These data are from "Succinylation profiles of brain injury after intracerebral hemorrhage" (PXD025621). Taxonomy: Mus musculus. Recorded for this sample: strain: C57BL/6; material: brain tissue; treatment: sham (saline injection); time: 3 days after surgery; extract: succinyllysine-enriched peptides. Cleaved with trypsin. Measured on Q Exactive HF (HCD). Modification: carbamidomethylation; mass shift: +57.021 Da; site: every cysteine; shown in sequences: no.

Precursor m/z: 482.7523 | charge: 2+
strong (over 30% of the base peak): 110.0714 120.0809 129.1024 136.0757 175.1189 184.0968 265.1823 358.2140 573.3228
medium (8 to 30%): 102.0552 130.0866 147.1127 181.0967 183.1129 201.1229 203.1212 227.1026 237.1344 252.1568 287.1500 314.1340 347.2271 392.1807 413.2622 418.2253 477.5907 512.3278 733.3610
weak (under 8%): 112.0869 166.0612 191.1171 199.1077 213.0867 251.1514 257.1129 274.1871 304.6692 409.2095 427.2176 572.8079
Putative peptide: YK[Succinyl]PESLK
Assignment confidence: probable
Modifications: succinylation on K2; Formula: C44H69N9O15; Monoisotopic mass: 963.4913 Da; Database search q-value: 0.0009; Termini: one end was not made by the enzyme
Assigned peaks:
102.0552  immonium E
129.1024  y1-H2O
130.0866  y1-NH3
136.0757  immonium Y
147.1127  y1
314.1340  internal-PES
347.2271  y3
392.1807  b2
427.2176  internal-PESL
573.3228  y5